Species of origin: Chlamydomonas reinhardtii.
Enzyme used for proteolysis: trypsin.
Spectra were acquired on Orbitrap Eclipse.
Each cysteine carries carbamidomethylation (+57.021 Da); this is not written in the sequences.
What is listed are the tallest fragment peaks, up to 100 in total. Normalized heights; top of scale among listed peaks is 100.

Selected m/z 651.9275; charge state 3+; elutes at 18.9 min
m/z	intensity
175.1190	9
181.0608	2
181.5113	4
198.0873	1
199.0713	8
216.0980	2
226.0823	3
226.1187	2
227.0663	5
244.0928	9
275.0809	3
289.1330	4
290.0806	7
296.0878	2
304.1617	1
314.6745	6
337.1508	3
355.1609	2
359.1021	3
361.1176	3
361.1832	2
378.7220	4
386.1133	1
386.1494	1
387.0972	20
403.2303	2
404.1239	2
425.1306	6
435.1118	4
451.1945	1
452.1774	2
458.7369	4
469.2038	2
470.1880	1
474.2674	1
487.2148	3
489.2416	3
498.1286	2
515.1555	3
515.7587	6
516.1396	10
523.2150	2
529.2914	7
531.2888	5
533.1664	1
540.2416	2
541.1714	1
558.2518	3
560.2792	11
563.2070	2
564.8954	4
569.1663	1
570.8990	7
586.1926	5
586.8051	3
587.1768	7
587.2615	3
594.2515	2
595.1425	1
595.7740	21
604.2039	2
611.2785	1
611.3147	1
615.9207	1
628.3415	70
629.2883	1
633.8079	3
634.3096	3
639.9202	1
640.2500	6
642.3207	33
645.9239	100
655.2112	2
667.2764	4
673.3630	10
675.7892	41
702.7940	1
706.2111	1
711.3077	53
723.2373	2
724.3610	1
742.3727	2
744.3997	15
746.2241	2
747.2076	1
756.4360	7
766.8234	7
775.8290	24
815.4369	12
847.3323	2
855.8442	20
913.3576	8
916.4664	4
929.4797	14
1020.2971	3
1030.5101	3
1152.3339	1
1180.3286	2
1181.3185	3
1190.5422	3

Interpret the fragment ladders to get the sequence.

With m/z 651.9275 and charge 3+, the precursor has a neutral mass of 1952.761 Da.

The y ladder begins at 19.018 (water plus a proton) and is read from the C-terminus:
y1 175.1190: +156.1012 = R
y2 304.1617: +129.0427 = E
y3 403.2303: +99.0686 = V
y4 474.2674: +71.0371 = A
y5 531.2888: +57.0214 = G
y6 628.3415: +97.0527 = P
y7 756.4360: +128.0945 = K
y8 916.4664: +160.0304 = C(+57.02)
y9 1030.5101: +114.0437 = N
y10 1190.5422: +160.0321 = C(+57.02)
From the final y ion to the whole peptide (MH+): 763.23 = a gap (residues unknown)

b series, N-terminal end first, starting from the mass of a proton (1.007):
b2 244.0928: +243.0855 = a gap (could be D + Q, or E + N, or G + W, in either order)
b3 404.1239: +160.0311 = C(+57.02)
b4 533.1664: +129.0425 = E
b5 604.2039: +71.0375 = A

Given the precursor mass, the b ion at 604.2039 and the y ion at 1190.5422 break bonds that are 160.03 apart: C(+57.02)

That gives [243.0855]CEACCNCKPGAVER; these steps do not settle the rest.

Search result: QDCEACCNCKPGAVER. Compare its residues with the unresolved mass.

Gap 243.0855 -> QD (243.086)
Its calculated mass is 1952.760 Da, and the precursor gives 1952.761.

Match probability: 0.99
Assigned peaks: 175.1190 = y1, 216.0980 = a2, 226.0823 = b2-18, 226.1187 = internal-PGA, 227.0663 = b2-17, 244.0928 = b2, 275.0809 = internal-CN, 289.1330 = internal-CK, 290.0806 = internal-CE, 304.1617 = y2, 314.6745 = y6^2, 361.1176 = internal-CEA, 378.7220 = y7^2, 386.1133 = b3-18, 387.0972 = b3-17, 403.2303 = y3, 404.1239 = b3, 435.1118 = internal-CCN, 458.7369 = y8^2, 474.2674 = y4, 515.1555 = b4-18, 515.7587 = y9^2, 516.1396 = b4-17, 531.2888 = y5, 533.1664 = b4, 563.2070 = internal-CNCK, 570.8990 = y14^3, 586.1926 = b5-18, 587.1768 = b5-17, 587.2615 = y10-17^2, 595.1425 = internal-CCNC, 595.7740 = y10^2, 604.2039 = b5, 611.3147 = y6-17, 628.3415 = y6, 645.9239 = precursor-18^3, 655.2112 = b10-17^2, 667.2764 = y11-17^2, 675.7892 = y11^2, 702.7940 = y12-17^2, 711.3077 = y12^2, 746.2241 = b6-18, 747.2076 = b6-17, 756.4360 = y7, 766.8234 = y13-18^2, 775.8290 = y13^2, 847.3323 = y14-17^2, 855.8442 = y14^2, 913.3576 = y15^2, 916.4664 = y8, 1020.2971 = b8-18, 1030.5101 = y9, 1180.3286 = b9-18, 1181.3185 = b9-17, 1190.5422 = y10